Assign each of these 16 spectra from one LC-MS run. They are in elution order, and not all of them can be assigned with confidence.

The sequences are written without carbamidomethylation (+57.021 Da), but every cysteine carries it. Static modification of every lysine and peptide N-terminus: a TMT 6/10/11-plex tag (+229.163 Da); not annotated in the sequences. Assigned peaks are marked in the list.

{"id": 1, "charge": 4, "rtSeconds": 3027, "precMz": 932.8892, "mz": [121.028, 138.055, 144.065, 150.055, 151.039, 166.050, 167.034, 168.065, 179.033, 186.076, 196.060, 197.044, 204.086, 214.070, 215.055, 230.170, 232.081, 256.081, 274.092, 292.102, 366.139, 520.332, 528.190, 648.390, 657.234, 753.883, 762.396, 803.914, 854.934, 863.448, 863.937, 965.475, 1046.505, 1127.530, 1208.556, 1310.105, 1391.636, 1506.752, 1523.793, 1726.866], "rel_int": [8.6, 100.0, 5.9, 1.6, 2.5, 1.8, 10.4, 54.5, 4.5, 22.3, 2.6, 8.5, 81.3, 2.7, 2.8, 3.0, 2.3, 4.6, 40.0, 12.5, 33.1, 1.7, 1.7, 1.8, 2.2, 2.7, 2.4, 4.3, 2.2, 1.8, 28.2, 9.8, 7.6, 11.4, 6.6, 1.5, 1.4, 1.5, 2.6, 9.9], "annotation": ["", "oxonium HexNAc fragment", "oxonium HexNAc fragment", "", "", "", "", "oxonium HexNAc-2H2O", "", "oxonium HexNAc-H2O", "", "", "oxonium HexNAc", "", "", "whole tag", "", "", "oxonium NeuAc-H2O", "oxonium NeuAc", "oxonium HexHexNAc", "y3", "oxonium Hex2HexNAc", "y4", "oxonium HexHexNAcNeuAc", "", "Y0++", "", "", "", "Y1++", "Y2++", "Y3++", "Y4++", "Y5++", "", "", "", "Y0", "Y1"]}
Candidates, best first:
1. EGNCSVQSGK carrying about 2205 Da of N-glycan of unsettled composition | 90%
Observed mass: 3727.528 Da

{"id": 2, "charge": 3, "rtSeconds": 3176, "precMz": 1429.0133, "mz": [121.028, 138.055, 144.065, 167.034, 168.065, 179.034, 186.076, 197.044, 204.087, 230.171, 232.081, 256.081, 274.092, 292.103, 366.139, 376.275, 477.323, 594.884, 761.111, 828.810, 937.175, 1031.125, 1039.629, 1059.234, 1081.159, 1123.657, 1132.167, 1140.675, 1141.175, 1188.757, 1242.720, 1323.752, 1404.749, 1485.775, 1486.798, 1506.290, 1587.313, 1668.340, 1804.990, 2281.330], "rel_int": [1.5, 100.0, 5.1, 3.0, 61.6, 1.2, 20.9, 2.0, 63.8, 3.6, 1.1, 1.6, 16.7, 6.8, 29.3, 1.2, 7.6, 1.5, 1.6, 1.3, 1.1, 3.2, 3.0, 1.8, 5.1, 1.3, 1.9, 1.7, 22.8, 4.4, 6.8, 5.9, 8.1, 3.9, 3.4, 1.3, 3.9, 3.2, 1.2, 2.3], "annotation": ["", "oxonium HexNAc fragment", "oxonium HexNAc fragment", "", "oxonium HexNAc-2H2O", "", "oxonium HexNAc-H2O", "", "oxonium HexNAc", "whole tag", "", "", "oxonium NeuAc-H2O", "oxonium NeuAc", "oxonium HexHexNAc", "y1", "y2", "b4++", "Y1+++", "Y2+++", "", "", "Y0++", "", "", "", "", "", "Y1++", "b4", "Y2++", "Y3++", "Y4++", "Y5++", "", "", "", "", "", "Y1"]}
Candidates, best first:
1. KKEDALN(HexNAc4Hex5NeuAc2)DTK at M+2 | 90%
Backbone bonds with an ion: 3 of 9 | Protein's organism: Canis lupus | Observed mass: 4284.018 Da (M+2 peak)

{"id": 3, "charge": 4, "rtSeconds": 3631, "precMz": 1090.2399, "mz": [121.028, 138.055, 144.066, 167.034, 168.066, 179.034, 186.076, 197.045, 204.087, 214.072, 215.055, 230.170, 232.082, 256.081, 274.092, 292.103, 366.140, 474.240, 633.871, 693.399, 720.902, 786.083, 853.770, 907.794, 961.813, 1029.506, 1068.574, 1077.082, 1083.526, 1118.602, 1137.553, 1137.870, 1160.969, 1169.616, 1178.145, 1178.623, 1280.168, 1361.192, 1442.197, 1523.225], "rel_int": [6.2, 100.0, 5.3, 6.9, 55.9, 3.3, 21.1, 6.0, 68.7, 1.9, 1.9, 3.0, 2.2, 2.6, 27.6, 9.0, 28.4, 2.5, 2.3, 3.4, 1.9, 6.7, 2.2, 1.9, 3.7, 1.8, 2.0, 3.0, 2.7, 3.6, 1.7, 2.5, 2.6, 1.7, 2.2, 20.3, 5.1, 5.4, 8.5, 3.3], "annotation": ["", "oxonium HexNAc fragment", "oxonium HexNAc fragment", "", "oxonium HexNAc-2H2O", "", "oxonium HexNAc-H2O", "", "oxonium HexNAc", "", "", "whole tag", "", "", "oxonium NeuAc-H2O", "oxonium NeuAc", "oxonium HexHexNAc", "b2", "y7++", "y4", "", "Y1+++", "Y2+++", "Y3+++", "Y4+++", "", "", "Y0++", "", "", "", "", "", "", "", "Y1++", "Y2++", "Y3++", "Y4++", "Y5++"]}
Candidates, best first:
1. EDALN(HexNAc4Hex5NeuAc2)DTKDSETK | 90%
Precursor mass error: +2.6 ppm | Backbone bonds with an ion: 3 of 12 | Protein's organism: Canis lupus | Observed mass: 4356.930 Da

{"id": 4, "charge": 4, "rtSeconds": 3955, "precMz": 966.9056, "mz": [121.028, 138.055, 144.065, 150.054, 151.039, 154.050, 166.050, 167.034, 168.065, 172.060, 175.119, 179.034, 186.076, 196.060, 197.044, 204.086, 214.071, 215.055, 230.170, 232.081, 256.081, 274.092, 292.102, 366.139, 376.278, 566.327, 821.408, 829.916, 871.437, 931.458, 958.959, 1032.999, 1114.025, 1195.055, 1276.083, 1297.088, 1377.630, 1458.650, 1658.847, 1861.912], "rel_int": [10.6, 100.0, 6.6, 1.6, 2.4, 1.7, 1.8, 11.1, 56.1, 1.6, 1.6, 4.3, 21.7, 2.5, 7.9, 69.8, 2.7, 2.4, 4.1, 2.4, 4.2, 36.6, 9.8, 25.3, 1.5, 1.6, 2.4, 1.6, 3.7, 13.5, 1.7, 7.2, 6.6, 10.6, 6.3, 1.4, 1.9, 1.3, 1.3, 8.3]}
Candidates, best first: no reliable match
Observed mass: 3863.593 Da

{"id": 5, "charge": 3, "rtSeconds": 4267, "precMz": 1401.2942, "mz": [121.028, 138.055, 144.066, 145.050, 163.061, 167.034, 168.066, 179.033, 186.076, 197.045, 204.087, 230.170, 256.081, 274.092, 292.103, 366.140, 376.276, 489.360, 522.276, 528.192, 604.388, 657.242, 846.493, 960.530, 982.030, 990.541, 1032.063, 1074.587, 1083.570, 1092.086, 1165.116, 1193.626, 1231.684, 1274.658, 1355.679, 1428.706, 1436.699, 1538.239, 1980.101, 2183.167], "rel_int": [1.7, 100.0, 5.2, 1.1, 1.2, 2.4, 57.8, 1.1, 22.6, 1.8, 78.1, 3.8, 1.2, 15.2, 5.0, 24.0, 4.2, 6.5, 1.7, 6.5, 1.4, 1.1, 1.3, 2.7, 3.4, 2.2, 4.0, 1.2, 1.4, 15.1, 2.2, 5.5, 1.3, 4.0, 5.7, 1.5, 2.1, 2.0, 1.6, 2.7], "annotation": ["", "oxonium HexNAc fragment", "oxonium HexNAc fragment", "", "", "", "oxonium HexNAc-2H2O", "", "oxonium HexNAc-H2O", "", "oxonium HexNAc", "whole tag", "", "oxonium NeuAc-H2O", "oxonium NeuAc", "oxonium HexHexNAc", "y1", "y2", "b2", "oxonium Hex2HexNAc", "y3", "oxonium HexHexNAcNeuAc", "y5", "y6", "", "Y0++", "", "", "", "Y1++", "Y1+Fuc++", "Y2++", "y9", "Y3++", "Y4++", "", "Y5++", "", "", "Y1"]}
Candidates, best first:
1. YEN(HexNAc4Hex6Fuc1NeuAc1)LSAINNQDIK | 90%
Precursor mass error: +0.0 ppm | Backbone bonds with an ion: 7 of 12 | Observed mass: 4200.861 Da

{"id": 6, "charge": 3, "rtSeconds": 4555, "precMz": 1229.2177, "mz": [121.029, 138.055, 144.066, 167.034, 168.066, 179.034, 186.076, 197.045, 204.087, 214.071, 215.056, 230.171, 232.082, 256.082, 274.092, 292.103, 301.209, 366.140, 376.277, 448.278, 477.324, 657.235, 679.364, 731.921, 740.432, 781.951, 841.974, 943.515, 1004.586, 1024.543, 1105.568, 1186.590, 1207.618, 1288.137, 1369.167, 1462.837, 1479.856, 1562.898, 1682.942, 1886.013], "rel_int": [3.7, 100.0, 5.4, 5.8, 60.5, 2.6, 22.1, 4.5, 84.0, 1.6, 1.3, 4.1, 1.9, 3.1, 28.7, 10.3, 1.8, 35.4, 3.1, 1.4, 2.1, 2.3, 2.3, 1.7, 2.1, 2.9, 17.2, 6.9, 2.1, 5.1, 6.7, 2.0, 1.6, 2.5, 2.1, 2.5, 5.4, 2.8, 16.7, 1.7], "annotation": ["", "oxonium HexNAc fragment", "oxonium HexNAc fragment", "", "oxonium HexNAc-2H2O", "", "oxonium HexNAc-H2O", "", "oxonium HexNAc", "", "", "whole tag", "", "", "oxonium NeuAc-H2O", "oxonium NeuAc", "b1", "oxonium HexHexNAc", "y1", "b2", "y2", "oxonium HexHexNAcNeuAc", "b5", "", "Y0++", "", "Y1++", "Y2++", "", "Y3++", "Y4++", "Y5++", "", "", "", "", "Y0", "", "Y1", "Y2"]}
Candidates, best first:
1. AFSGSPN(HexNAc4Hex5NeuAc2)LTK at M+1 | 90%
Backbone bonds with an ion: 5 of 9 | Observed mass: 3684.631 Da (M+1 peak)

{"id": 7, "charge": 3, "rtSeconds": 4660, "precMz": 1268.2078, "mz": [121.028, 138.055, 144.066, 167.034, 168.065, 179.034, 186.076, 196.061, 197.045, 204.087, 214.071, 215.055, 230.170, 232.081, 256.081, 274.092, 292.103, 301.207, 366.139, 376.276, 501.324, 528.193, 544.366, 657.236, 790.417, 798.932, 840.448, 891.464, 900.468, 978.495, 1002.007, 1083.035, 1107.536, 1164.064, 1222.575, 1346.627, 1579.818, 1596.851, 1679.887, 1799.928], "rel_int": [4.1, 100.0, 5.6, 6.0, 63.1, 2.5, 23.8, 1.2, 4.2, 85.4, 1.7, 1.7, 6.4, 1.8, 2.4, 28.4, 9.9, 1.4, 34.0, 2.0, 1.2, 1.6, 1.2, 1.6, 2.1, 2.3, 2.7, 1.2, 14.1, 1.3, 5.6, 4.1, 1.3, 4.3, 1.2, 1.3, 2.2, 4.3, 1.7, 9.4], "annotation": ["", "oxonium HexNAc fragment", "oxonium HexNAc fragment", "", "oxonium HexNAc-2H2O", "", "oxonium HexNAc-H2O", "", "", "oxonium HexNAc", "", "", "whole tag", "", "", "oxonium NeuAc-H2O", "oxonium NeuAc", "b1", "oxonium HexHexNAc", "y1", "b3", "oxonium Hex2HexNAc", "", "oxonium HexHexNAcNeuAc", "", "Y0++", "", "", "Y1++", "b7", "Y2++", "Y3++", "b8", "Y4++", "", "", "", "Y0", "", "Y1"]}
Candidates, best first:
1. ASISCMVEN(HexNAc4Hex5NeuAc2)K at M+1 | 90%
Backbone bonds with an ion: 5 of 9 | Protein's organism: Canis lupus | Observed mass: 3801.602 Da (M+1 peak)

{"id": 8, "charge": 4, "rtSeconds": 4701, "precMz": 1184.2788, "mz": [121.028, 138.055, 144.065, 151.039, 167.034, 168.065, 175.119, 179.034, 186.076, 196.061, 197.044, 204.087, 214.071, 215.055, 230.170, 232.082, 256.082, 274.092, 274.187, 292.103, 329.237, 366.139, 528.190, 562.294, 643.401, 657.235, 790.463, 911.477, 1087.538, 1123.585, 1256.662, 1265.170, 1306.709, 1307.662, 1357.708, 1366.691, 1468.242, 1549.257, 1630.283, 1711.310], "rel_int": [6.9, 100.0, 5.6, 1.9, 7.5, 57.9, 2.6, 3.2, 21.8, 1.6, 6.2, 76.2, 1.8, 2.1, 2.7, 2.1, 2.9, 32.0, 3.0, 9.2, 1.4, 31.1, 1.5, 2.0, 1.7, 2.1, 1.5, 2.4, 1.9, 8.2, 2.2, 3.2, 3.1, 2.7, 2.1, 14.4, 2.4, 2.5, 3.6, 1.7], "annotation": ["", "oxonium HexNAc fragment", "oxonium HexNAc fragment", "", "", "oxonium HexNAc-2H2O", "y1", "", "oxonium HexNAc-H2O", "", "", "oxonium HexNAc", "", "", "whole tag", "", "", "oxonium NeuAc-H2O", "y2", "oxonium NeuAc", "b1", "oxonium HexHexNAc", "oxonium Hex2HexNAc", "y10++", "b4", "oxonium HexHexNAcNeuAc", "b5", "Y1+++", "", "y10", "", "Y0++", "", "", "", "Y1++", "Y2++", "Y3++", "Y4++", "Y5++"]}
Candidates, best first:
1. VNLSFSSNQSLPASHTNLEVR with an N-glycan of composition HexNAc4Hex5NeuAc2 (+2204.772 Da); the site is not settled | 90%
Observed mass: 4733.086 Da

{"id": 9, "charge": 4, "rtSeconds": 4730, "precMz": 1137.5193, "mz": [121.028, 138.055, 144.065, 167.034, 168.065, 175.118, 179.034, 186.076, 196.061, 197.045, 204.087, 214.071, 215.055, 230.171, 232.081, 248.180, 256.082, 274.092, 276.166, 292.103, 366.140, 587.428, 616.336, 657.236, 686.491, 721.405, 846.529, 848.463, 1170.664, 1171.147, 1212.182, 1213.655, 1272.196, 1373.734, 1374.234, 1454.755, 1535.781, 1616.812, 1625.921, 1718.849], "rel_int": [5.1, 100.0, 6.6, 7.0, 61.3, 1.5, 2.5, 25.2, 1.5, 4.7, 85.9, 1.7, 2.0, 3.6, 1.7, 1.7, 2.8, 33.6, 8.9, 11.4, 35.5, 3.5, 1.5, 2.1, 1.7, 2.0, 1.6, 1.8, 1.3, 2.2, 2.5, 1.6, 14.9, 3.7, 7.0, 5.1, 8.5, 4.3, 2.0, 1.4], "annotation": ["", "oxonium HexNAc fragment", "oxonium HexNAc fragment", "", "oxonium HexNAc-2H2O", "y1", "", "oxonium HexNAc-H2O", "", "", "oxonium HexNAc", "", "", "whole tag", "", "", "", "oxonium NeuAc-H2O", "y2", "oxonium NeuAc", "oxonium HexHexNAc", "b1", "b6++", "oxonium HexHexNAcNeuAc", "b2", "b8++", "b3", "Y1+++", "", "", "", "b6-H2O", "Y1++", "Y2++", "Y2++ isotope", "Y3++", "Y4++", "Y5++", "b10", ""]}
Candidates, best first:
1. KVCPQCPLLAPLN(HexNAc4Hex5NeuAc2)DTR at M+2 | 90%
Backbone bonds with an ion: 8 of 15 | Protein's organism: Canis lupus | Observed mass: 4546.048 Da (M+2 peak)

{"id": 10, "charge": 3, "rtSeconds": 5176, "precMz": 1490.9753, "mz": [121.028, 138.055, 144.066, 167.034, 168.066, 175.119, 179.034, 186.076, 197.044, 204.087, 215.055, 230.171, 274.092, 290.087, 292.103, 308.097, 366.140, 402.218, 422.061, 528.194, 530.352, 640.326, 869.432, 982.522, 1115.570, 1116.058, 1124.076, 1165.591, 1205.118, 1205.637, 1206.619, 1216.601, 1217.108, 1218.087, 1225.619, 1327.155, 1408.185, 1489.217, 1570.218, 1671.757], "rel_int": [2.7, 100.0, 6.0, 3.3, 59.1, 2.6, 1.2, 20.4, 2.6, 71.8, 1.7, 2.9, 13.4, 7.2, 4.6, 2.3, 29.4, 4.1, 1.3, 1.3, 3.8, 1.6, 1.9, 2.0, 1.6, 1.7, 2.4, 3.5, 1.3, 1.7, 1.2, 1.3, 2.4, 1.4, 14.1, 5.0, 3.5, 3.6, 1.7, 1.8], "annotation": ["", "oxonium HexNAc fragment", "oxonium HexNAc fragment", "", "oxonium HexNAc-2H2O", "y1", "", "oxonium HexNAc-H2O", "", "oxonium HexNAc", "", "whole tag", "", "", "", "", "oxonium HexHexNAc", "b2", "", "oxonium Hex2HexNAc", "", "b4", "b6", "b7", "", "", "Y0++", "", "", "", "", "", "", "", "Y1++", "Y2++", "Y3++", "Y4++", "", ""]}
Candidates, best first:
1. GDTHTQIMQGLGFNLTER carrying about 2223 Da of N-glycan of unsettled composition, taking the precursor as the M+1 isotope peak | 90%
Observed mass: 4469.904 Da

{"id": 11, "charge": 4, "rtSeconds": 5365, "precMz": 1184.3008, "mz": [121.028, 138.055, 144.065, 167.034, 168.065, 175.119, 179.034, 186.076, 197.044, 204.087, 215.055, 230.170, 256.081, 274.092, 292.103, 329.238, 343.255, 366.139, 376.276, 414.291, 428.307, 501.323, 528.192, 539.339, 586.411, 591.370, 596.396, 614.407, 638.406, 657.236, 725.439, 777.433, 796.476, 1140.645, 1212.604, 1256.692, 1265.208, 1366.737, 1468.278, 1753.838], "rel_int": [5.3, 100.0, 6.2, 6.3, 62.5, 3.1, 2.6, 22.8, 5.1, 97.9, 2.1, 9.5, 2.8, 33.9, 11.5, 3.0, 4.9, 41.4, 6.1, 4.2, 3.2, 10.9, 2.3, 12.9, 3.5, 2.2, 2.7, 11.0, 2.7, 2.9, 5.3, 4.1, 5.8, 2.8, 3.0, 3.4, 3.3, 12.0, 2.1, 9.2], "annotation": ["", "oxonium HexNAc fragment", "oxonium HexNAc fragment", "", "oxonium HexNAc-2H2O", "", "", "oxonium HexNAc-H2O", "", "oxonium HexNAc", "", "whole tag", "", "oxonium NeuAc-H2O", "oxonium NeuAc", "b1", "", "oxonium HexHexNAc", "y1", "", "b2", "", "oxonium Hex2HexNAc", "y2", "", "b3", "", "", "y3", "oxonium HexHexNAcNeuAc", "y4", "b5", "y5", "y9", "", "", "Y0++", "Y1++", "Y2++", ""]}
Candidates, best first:
1. VVYADN(HexNAc4Hex5NeuAc2)GTVLQGSTVASVYK | 90%
Precursor mass error: +2.6 ppm | Backbone bonds with an ion: 10 of 19 | Protein's organism: Canis lupus | Observed mass: 4733.174 Da

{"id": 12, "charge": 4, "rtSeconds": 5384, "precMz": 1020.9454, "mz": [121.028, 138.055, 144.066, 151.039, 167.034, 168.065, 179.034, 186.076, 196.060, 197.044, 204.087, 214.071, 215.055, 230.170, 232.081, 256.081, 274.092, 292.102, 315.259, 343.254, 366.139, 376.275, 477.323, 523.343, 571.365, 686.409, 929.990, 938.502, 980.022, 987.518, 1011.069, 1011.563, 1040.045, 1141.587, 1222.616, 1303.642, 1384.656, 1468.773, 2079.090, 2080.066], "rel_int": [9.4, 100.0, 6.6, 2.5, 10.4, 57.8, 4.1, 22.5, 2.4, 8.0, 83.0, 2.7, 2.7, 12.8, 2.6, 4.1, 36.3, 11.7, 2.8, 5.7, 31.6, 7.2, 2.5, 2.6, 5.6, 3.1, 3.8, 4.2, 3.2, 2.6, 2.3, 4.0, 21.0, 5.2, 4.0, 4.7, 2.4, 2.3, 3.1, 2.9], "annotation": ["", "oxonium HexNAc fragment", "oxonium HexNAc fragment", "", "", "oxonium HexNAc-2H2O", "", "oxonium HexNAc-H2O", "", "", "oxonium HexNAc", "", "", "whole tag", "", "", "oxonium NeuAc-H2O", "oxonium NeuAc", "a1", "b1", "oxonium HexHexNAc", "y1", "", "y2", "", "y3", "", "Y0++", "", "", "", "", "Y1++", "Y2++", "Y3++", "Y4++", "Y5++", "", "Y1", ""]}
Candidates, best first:
1. LNAENN(HexNAc4Hex5NeuAc2)GTFYFK | 90%
Precursor mass error: -3.2 ppm | Backbone bonds with an ion: 4 of 11 | Observed mass: 4079.752 Da

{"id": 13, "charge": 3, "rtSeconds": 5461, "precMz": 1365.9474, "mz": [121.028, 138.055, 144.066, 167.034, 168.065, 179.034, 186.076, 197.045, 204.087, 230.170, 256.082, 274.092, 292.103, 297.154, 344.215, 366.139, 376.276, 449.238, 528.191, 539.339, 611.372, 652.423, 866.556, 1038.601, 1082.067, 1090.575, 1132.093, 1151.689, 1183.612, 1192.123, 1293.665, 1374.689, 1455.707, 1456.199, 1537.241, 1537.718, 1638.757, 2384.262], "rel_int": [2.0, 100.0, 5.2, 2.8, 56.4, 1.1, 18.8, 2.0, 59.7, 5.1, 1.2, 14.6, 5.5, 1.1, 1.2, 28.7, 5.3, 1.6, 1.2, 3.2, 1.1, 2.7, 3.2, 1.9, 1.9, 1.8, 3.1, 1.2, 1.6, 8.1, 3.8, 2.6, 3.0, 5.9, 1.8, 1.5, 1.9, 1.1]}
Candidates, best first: no peptide assigned
Observed mass: 4094.820 Da

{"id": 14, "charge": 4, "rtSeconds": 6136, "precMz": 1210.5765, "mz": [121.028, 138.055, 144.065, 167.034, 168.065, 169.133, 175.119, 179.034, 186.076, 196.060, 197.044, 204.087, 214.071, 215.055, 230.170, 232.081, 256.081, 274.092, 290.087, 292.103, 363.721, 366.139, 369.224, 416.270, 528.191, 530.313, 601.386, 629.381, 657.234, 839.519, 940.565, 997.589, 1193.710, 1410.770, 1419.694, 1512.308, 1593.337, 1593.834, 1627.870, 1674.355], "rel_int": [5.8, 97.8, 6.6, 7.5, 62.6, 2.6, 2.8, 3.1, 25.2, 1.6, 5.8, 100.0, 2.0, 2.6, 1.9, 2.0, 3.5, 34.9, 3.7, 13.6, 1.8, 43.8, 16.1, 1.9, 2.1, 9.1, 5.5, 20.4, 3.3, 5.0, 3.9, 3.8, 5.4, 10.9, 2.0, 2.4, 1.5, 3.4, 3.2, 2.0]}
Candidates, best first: not identified
Observed mass: 4838.277 Da

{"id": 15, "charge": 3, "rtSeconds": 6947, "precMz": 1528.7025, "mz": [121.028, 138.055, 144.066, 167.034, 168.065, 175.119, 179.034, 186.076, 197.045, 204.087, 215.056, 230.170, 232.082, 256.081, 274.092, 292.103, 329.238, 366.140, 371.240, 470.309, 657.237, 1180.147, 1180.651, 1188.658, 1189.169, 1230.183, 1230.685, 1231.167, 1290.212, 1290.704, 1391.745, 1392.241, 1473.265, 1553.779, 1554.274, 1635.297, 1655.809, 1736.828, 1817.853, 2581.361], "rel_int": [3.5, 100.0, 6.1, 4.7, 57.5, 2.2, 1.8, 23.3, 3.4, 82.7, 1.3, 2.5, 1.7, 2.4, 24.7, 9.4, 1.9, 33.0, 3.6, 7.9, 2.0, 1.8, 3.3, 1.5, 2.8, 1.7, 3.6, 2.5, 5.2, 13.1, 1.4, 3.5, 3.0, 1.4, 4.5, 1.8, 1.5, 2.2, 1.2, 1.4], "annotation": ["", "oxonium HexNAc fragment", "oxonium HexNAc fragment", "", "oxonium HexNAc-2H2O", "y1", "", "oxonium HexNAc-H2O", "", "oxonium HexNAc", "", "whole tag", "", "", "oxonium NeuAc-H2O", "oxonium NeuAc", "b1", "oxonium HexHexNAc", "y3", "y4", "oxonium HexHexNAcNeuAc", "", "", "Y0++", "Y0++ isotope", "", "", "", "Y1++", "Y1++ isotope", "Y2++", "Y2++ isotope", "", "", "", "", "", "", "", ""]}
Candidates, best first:
1. VTNQTLSLSFMVLQDVPVR, glycosylated (about 2206 Da of glycan, composition uncertain), taking the precursor as the M+2 isotope peak | 90%
Observed mass: 4583.086 Da

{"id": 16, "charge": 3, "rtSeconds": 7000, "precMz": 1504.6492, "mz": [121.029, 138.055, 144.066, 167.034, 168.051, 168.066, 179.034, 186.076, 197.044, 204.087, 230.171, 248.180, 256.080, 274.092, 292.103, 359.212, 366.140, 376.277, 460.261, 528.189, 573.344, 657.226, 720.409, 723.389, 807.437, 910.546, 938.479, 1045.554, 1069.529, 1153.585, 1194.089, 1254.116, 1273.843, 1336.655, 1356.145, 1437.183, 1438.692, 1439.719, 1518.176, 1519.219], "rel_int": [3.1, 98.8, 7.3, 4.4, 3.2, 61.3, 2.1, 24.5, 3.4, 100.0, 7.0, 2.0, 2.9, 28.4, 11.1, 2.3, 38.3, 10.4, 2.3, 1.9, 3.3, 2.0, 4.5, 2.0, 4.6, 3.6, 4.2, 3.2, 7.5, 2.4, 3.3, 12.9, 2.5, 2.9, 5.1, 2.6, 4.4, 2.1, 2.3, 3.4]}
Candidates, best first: no peptide assigned
Observed mass: 4510.926 Da

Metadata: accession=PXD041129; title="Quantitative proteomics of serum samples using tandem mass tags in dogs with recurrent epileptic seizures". The sample was prepared from Canis lupus. Conditions of this sample: material: serum. Enzymatic digestion was performed using trypsin. For these measurements the instrument was Q Exactive.